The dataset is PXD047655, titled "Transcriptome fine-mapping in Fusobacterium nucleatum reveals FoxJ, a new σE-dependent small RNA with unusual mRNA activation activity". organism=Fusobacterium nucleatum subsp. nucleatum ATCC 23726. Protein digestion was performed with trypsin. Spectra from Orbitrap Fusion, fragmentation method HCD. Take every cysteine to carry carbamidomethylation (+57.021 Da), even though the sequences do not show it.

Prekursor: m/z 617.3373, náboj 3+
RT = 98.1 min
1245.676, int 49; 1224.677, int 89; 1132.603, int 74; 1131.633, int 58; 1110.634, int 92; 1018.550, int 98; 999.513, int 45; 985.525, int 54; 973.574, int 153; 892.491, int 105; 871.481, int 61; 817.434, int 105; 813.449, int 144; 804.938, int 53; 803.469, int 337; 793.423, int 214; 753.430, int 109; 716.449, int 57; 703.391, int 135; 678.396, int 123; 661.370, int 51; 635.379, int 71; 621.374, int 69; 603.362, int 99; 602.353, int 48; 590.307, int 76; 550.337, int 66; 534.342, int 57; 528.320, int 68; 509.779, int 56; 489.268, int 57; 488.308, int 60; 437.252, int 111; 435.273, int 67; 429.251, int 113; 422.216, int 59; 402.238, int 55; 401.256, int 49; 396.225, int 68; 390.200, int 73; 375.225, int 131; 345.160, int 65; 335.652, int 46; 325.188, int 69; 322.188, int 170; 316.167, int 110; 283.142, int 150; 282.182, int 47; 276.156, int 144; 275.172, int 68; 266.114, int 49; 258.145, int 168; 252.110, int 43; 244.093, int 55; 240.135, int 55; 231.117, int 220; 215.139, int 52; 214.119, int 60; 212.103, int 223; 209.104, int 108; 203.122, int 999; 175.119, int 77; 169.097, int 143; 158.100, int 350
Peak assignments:
| m/z | ion |
|---|---|
| 276.156 | y2+ +EK |
| 375.225 | y3+ +V |
| 488.308 | y4+ +L |
| 635.379 | y5+ +F |
| 803.469 | y7+ +PA |
| 402.238 | y7++ |
| 973.574 | y9+ +GL |
| 1110.634 | y10+ +H |
| 1224.677 | y11+ +N |
| 753.430 | y14++ +PAI |
| 231.117 | b2+ +MV |
| 345.160 | b3+ +N |
| 258.145 | y2-H2O+ |
| 203.122 | a2+ |
| 282.182 | internal-PAI |
| 283.142 | internal-NPA |
| 316.167 | internal-PAF |
| 396.225 | internal-NPAI |
| 422.216 | internal-INHG |
| 429.251 | internal-LPAF |
| 489.268 | internal-FLVE |
| 528.320 | internal-PAFLV |
| 590.307 | internal-PAINHG |
Possible sequences: {"MVNPAINHGLPAFLVEK": "99%"}
Elemental formula: C85H136N22O22S
Monoisotopic mass: 1848.9920 Da
Error: -1.1 ppm
Explained intensity: 48%
Taxon: Fusobacterium nucleatum
Neutral mass: 1848.990 Da
Probable co-eluting peptide: FYEENCLVDQIYVR, 3+, precursor 616.63. Ions: y1+ 175.119, y3+ 437.252, y4+ 550.337, y5+ 678.396, y6+ 793.423, y7+ 892.491